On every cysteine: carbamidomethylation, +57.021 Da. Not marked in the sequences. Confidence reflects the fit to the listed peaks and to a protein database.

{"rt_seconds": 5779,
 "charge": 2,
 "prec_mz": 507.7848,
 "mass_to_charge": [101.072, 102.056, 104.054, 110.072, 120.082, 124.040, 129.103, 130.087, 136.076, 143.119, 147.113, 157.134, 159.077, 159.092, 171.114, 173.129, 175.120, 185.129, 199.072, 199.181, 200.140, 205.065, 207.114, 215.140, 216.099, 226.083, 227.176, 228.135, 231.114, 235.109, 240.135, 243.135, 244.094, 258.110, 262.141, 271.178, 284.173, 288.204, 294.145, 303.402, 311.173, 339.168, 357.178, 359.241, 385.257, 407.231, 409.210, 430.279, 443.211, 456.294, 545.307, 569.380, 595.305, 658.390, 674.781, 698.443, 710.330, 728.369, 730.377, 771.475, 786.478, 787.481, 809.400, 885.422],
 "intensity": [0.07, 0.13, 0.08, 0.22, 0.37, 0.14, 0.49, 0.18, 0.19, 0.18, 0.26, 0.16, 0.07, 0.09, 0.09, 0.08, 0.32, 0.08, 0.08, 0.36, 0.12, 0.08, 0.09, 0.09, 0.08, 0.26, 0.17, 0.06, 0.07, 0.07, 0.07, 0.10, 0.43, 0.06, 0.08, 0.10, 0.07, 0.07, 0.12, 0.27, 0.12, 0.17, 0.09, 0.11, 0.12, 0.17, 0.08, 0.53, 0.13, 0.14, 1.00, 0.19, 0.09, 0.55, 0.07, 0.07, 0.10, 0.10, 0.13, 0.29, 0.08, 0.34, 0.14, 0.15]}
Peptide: ENLIDAAIR (0.99)
Modified residues: none
Formula: C43H75N13O15
Share of listed intensity explained: 38%
Bonds covered: 7 of 8
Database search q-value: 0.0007
Stretches of unproven order: E1-N2
Peak assignments: 102.056 a1 | 175.120 y1 | 216.099 a2 | 226.083 b2-H2O | 244.094 b2 | 258.110 internal DAA | 271.178 y2-NH3 | 288.204 y2 | 339.168 b3-H2O | 357.178 b3 | 359.241 y3 | 430.279 y4 | 545.307 y5 | 658.390 y6 | 771.475 y7

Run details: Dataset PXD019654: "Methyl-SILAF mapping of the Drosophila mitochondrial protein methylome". Derived from Drosophila melanogaster. The proteins were cleaved with trypsin. The method of fragmentation was HCD.